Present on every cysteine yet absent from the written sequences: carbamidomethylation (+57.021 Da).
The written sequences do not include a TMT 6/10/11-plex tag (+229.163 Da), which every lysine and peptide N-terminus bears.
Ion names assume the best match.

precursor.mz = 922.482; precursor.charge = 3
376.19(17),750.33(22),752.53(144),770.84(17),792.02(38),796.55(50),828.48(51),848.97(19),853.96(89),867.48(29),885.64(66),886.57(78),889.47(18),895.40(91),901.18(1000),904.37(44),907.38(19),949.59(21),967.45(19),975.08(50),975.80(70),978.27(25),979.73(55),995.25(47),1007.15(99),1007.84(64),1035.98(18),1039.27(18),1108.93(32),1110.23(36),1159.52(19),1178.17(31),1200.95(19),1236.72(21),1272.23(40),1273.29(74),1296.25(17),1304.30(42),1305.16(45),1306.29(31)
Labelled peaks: 376.19 [y1]; 752.53 [y5]; 867.48 [y6]; 995.25 [y7]; 792.02 [y10++]; 1108.93 [y16++]; 967.45 [b7]; 828.48 [b11++]; 1007.15 [b14++]
Suggested sequence: AM[Oxidation]TFTAVSEKDDQDGAFTK
Est. probability: 99%
Modified residues: oxidation on M2; Calculated monoisotopic mass: 2764.4198 Da; Explained intensity: 18%; Bond coverage: 8 of 18; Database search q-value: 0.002; Protein: Bleomycin hydrolase (BLMH, Q13867); Protein positions: 373-391

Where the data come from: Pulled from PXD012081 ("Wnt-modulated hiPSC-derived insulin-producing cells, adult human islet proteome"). The sample was prepared from Homo sapiens. Recorded for this sample: run type: fraction series; material: hiPSC-derived pancreatic endocrine cells and adult pancreatic islets (mixed in TMT pool); extract: basic pH reversed-phase peptide fraction. Proteolysis was carried out with trypsin. Spectra were recorded on Orbitrap Fusion using CID fragmentation. Fragment m/z values are accurate only to about 0.5.